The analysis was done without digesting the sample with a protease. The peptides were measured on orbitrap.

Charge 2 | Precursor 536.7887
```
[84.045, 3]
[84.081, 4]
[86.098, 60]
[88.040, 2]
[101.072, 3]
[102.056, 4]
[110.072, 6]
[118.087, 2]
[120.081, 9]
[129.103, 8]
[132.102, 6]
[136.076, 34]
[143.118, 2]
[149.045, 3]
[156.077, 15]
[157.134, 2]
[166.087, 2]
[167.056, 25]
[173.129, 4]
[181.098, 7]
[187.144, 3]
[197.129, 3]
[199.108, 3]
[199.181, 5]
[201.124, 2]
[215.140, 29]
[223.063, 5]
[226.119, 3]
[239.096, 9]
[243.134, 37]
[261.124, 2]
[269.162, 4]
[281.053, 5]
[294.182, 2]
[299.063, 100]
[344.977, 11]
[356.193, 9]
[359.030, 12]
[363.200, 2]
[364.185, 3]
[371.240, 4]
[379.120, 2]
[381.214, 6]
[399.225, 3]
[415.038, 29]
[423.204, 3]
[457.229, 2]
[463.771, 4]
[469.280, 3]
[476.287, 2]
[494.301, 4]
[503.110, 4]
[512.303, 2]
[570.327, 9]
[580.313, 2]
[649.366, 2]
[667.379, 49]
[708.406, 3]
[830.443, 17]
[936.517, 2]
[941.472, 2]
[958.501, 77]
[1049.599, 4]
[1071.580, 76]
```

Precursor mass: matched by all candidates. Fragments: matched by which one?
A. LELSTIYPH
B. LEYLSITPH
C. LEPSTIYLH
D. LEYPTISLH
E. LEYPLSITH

Pick D, LEYPTISLH.

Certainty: high, 99%
Labelled peaks: immonium L/I (86.098), y6 (667.379), b2 (243.134), immonium Y (136.076), a2 (215.140), y7 (830.443), y1 (156.077), y5 (570.327), y3 (356.193), immonium H (110.072), y2 (269.162), immonium E (102.056), y4 (469.280), immonium E-H2O (84.045), internal PTIS (399.225), y6-H2O (649.366), y8-H2O (941.472)